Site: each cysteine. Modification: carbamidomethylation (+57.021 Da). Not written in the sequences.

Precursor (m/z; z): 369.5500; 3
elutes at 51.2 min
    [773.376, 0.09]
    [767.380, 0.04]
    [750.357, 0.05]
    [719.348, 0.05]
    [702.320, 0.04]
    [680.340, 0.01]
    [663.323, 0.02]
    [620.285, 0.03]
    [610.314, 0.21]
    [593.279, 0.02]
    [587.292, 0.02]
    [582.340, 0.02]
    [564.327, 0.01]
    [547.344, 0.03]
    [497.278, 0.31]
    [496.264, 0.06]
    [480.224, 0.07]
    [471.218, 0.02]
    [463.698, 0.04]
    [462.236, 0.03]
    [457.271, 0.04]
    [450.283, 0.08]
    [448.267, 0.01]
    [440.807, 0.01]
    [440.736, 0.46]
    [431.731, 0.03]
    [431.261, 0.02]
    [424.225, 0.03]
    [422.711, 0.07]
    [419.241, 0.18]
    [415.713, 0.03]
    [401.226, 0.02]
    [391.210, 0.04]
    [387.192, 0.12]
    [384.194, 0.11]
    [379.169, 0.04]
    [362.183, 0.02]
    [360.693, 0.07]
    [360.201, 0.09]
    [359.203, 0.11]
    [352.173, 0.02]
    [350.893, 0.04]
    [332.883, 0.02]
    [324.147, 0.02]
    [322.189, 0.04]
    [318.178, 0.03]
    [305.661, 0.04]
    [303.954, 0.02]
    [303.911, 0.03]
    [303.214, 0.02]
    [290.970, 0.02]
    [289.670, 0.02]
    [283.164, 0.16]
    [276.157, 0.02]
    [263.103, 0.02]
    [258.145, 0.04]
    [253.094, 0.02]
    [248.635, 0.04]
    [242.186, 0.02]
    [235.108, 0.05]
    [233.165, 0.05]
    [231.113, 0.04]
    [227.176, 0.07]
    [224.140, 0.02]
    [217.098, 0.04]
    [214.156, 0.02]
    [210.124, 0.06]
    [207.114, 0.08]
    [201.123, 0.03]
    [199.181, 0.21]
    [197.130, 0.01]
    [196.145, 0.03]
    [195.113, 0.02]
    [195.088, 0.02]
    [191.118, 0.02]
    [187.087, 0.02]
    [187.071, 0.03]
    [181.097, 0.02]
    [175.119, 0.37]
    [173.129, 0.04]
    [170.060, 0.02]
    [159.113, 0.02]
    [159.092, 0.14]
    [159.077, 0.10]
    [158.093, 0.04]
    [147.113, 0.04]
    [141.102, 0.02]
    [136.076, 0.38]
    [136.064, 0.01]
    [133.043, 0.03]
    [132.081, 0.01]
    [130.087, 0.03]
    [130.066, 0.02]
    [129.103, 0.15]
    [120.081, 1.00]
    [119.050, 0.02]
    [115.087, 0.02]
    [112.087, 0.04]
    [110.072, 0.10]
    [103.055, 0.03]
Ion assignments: y1 +R = 175.119, y4++ +AYR = 283.164, y6 +SD = 767.380, y6++ = 384.194, y7++ +I = 440.736, y8++ +L = 497.278, b2 +IL = 227.176, y1-NH3 = 158.093, y5-NH3 = 663.323, y6-NH3 = 750.357, y7-H2O++ = 431.731, a2 = 199.181, int. AYR = 391.210, imm. R-NH3 = 112.087, imm. Y = 136.076
Possible identities:
1) ILISDAYRR	confident
Mods: none | Elemental formula: C49H83N15O14 | Intensity explained: 34% | Species: Mus musculus | Residues whose order the peaks leave open: S4-D5, A6-R8

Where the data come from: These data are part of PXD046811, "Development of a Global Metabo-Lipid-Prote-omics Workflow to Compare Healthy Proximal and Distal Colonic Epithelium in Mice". This one is from Mus musculus. MTBE/MeOH/NH4Cl extraction; protein pellet lysed in urea, reduced, alkylated, trypsin digested, C18 desalted; nanoLC Q Exactive HF-X, DDA, positive mode. The peptides result from digestion with trypsin. Instrument: Q Exactive HF-X (fragmentation by HCD).